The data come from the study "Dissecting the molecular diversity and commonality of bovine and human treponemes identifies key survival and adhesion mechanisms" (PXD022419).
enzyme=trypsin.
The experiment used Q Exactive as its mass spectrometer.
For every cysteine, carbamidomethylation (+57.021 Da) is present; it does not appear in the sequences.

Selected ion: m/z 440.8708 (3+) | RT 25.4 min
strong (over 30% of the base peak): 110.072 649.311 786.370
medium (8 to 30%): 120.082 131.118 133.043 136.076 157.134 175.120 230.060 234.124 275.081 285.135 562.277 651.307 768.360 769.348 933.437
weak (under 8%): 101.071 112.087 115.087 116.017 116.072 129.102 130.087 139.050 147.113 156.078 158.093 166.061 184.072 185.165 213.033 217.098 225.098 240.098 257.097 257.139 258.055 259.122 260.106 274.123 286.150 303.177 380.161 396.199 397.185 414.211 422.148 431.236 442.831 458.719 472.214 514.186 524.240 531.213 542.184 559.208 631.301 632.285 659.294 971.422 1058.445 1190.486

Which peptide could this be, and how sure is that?
- LCNFHSMQQR, probability 0.99

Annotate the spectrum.
ion	m/z
y1	175.12
y2	303.18
y3	431.24
y4	562.28
y5	649.31
y6	786.37
y7	933.44
y8^2+	524.24
b2	274.12
b6^2+	380.16
y1-NH3	158.09
y2-NH3	286.15
y3-NH3	414.21
y5-H2O	631.30
y5-NH3	632.29
y6-H2O	768.36
y6-NH3	769.35
y9-NH3	1190.49
internal HS	225.10
internal FH-CO	257.14
internal MQ	260.11
internal CN	275.08
internal FH	285.14
internal CNF	422.15
internal CNFH	559.21
immonium Q	101.07
immonium H	110.07
immonium R-NH3	112.09
immonium F	120.08
immonium C(cam)	133.04

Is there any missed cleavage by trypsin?
No missed cleavages.

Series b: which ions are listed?
b2 and b6.

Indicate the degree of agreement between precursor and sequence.
Compared with the calculated m/z (440.8694), the error amounts to +3.2 ppm.

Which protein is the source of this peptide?
AAA family ATPase (FUT82_08665, A0AAE6ITI1, Treponema phagedenis), residues 370 to 379; the same sequence is also encoded elsewhere (other genes: 1).